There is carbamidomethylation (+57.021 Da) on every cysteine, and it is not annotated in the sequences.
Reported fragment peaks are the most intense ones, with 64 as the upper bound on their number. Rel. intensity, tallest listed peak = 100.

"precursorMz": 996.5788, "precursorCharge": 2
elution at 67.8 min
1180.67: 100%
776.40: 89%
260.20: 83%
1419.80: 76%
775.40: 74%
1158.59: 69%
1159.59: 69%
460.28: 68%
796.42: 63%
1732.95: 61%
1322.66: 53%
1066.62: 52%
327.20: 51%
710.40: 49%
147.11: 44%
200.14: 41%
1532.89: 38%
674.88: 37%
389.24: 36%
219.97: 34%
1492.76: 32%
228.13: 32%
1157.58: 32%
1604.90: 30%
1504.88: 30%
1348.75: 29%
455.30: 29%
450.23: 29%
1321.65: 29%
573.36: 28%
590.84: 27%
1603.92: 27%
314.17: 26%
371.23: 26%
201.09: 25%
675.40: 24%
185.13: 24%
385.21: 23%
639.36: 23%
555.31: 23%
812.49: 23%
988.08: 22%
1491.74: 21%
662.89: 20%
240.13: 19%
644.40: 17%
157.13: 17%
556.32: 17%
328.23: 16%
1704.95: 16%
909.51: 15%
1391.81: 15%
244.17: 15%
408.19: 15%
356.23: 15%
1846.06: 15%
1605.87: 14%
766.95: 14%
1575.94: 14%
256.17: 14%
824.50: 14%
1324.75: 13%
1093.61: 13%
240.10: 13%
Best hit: NLVILDRIENPAAIAELK
Conf.: secure, 99%
Modifications: none
Molecular formula: C89H154N24O27
Precursor error: +0.8 ppm
Backbone bonds with an ion: 13 of 17
Precursor neutral mass: 1991.143 Da
Residues the ladder does not order: N1-L2, I4-D6, I8-E9
Fragment matches:
b10 1180.67
y2 260.20
b13 1419.80
y4 460.28
b16 1732.95
b9 1066.62
b3 327.20
b13 2+ 710.40
y1 147.11
a2 200.14
b14 1532.89
b12 2+ 674.88
y3 389.24
b2 228.13
a14 1504.88
b12 1348.75
y5 573.36
b10 2+ 590.84
b15 1603.92
y3-H2O 371.23
internal AE 201.09
internal AI 185.13
internal AIAE 385.21
b11 2+ 639.36
y8 812.49
p-NH3 2+ 988.08
y12 2+ 662.89
internal PAA 240.13
y6 644.40
internal AI-CO 157.13
y9-NH3 909.51
a13 1391.81
b17 1846.06
b14 2+ 766.95
internal AAI 256.17
b7 824.50
y12 1324.75

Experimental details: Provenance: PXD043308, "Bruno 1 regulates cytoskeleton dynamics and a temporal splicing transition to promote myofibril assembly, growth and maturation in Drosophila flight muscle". Species: Drosophila melanogaster. Sample conditions: material: flight muscle. Proteins were subjected to digestion with trypsin. Mass spectrometer: Q Exactive HF. Fragmentation method: HCD.